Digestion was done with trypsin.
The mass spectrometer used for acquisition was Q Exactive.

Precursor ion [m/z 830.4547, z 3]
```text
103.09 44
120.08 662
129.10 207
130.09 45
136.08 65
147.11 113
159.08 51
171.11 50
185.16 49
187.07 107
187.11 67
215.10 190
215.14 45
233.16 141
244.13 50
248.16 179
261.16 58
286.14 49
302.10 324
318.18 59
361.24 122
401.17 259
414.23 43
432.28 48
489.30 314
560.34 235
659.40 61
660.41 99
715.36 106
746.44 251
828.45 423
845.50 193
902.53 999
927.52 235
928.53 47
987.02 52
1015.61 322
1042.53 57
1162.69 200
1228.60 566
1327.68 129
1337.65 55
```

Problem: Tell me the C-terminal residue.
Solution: It is lysine (K).

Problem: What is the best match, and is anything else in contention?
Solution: DGSLKDVIVDADVFIGVSVAGALTK
Assignment confidence: very strong
Also possible: none found

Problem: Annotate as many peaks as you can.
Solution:
120.08  immonium F
129.10  y1-H2O
130.09  y1-NH3
147.11  y1
159.08  internal DA-CO
171.11  internal IG
187.07  internal DA
187.11  internal VS
215.10  internal DV
233.16  internal FI-CO
244.13  internal KD
248.16  y2
261.16  internal FI
286.14  internal VDA
302.10  internal DAD
318.18  internal FIG
361.24  y3
401.17  internal VDAD
432.28  y4
489.30  y5
560.34  y6
659.40  y7
715.36  b7
746.44  y8
828.45  b8
845.50  y9
902.53  y10
927.52  b9
928.53  y19-H2O(2+)
1015.61  y11
1042.53  b10
1162.69  y12
1228.60  b12
1327.68  b13

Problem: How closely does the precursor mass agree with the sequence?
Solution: m/z (calc) = 830.4548; error = -0.1 ppm.

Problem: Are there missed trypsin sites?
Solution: Uncut after K5; total 1.